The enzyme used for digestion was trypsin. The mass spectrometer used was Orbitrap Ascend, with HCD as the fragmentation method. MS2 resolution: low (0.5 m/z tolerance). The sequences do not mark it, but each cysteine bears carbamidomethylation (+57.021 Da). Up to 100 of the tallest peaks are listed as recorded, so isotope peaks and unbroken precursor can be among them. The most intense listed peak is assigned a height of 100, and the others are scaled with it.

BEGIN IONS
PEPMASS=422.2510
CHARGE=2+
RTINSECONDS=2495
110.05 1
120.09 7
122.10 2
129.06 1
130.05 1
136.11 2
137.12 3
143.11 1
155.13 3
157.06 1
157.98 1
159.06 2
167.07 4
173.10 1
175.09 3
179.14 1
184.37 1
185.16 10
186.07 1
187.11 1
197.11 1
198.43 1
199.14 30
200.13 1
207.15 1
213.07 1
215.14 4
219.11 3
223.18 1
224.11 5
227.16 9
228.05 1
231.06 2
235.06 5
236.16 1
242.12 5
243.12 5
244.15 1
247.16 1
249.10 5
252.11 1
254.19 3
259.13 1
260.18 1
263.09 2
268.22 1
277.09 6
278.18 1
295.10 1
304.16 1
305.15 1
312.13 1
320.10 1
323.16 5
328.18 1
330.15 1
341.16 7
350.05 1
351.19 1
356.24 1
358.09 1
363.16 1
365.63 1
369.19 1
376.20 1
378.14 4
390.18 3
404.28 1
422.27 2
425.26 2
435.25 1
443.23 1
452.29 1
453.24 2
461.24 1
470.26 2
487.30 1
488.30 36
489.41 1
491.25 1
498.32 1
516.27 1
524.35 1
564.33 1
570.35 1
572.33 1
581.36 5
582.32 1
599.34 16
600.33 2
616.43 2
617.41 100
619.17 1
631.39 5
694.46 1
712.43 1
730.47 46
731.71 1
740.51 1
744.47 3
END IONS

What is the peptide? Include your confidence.
ILEFVGR[+10.0083]
Posterior probability: 0.99

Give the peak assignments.
617.41 [y_5] | 730.47 [y_6] | 488.30 [y_4] | 199.14 [a_2] | 599.34 [y_5-18] | 185.16 [y_1] | 227.16 [b_2] | 341.16 [y_3] | 120.09 [F immonium] | 631.39 [a_6] | 323.16 [y_3-18] | 242.12 [y_2] | 224.11 [y_2-18] | 167.07 [y_1-18] | 470.26 [y_4-18] | 600.33 [y_5-18 M+1] | 489.41 [y_4 M+1]

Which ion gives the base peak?
Ion: y_5. m/z: 617.41. Corresponds to the last 5 residues (EFVGR), charge 1+.

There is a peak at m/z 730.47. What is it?
m/z 730.47 is identified as y_6, representing the last 6 residues (LEFVGR), charge 1+.